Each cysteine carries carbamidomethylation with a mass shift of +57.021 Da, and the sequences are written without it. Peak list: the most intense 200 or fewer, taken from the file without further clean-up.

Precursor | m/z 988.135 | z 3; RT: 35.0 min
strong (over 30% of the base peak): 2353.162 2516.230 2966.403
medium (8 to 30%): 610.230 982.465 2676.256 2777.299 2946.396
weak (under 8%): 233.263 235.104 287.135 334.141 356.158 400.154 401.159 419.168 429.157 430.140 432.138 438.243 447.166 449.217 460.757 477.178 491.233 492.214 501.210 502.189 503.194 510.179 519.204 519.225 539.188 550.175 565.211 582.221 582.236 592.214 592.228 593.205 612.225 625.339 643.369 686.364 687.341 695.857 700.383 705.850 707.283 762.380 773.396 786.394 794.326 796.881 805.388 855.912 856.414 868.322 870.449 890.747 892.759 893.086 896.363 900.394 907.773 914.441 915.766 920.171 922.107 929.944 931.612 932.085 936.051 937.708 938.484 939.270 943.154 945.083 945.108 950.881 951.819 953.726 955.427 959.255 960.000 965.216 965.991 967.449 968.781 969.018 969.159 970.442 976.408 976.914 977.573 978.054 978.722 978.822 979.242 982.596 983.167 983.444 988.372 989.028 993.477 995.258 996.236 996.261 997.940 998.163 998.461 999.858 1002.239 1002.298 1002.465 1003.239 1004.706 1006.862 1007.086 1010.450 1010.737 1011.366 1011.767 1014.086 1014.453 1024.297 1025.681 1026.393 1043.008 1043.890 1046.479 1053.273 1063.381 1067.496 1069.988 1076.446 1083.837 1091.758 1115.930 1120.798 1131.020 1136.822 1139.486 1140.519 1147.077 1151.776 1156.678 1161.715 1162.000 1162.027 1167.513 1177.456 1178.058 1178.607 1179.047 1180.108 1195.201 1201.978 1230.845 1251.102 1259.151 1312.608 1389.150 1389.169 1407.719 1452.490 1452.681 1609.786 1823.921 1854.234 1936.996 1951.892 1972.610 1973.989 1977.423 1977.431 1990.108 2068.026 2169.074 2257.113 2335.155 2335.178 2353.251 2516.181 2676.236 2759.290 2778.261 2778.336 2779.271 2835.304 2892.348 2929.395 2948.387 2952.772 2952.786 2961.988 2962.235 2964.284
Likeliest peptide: ANTCYPSTMIITSDHDDRVVPAHSFK
Confidence: 90%
Runners-up: nothing close
Modified residues: only the fixed ones
Formula: C127H196N36O42S2
Matched intensity: 56%
Cleavages seen: 13 of 25
Residues the ladder does not order: A1-N2, S13-D14, H15-V20, P21-K26
Peak labels: b_3 (287.14), a_4 (419.17), b_4-H2O (429.16), b_4-NH3 (430.14), b_4 (447.17), a_5 (582.24), b_5-H2O (592.21), b_5-NH3 (593.21), b_5 (610.23), y_6 (686.36), y_12-NH3(2+) (695.86), b_6 (707.28), y_14-NH3(2+) (796.88), y_14(2+) (805.39), y_15(2+) (855.91), y_15(2+) isotope (856.41), y_23(3+) (892.76), y_17-H2O(2+) (960.00), precursor-NH3(3+) (982.47), b_9 (1026.39), b_10 (1139.49), b_21-NH3(2+) (1179.05), y_24(2+) (1389.15), y_12 (1407.72), y_14 (1609.79), y_16 (1823.92), y_17 (1937.00), y_18 (2068.03), y_19 (2169.07), y_21-H2O (2335.16), y_21 (2353.16), y_22 (2516.23), y_23 (2676.26), y_24-H2O (2759.29), y_24 (2777.30)

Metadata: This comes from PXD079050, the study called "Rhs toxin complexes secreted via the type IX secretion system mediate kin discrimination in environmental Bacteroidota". The sample material stems from Chryseobacterium nematophagum. Sample details: material: culture supernatant (secreted proteins); time: overnight culture; extract: TCA precipitation. The peptides come from proteins digested with trypsin. Run on timsTOF HT.